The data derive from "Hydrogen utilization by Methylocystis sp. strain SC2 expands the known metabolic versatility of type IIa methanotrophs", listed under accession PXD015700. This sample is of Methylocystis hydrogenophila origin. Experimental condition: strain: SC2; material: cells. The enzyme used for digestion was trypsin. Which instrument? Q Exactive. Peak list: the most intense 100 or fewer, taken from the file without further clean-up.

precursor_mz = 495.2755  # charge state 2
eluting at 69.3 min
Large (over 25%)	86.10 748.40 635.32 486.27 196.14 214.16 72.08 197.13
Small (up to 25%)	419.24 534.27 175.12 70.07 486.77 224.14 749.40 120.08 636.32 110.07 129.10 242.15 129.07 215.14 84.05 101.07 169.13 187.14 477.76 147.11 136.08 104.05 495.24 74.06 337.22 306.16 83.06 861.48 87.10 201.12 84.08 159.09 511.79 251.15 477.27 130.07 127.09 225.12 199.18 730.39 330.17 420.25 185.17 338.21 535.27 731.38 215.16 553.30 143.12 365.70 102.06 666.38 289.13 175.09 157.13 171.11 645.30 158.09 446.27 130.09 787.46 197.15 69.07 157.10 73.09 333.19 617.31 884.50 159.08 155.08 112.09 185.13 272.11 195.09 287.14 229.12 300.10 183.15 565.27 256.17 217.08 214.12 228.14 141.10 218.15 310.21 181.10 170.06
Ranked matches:
* QILTDLMR | 0.99
PTMs: none | Mass error: -1.1 ppm | Explained intensity: 70% | Backbone bonds with an ion: 7 of 7 | Neutral mass: 988.536 Da | Residues whose order the peaks leave open: none
Matched peaks: T immonium = 74.06, Q-NH3 immonium = 84.05, L/I immonium = 86.10, L/I immonium isotope = 87.10, a1+ = 101.07, M immonium = 104.05, R-NH3 immonium = 112.09, y1-NH3+ = 158.09, y1+ = 175.12, int LT-CO = 187.14, int LT-H2O = 197.13, int DL-CO = 201.12, a2+ = 214.16, int LT = 215.14, a2+ isotope = 215.16, int TD = 217.08, b2-H2O+ = 224.14, b2-NH3+ = 225.12, int DL = 229.12, b2+ = 242.15, y2-NH3+ = 289.13, y2+ = 306.16, int LTD = 330.17, b3-H2O+ = 337.22, b3-NH3+ = 338.21, y6-H2O++ = 365.70, y3+ = 419.24, y3+ isotope = 420.25, prec-H2O++ = 486.27, prec-H2O++ isotope = 486.77, y4+ = 534.27, y4+ isotope = 535.27, b5-H2O+ = 553.30, y5-H2O+ = 617.31, y5+ = 635.32, y5+ isotope = 636.32, b6-H2O+ = 666.38, y6-H2O+ = 730.39, y6+ = 748.40, y6+ isotope = 749.40, y7+ = 861.48